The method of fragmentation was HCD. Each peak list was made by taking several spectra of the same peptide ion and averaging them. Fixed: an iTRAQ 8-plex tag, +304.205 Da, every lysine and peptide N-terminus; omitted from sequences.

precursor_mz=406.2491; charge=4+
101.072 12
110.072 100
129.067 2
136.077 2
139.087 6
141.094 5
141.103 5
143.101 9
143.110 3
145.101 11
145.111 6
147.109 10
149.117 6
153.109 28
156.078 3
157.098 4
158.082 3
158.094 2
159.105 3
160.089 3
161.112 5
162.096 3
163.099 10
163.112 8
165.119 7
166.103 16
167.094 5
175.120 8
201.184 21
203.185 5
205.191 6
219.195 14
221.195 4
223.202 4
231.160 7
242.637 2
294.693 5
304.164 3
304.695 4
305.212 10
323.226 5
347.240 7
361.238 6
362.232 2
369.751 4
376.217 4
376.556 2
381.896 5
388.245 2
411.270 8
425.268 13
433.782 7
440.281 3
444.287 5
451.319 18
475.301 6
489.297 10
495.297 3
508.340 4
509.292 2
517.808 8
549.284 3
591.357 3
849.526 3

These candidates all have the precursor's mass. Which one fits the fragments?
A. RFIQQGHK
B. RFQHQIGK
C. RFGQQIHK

A = RFIQQGHK. The number of matched b and y ions is 9 for A, 4 for B and 5 for C.

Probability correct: 0.99
Interpreted peaks: 101.072 [imm. Q]; 110.072 [imm. H]; 231.160 [b1 2+]; 294.693 [y2 2+]; 304.695 [b2 2+]; 305.212 [tag ion]; 361.238 [b3 2+]; 425.268 [b4 2+]; 451.319 [y1]; 489.297 [b5 2+]; 509.292 [b6-NH3 2+]; 517.808 [b6 2+]; 591.357 [b2-NH3]; 849.526 [b4]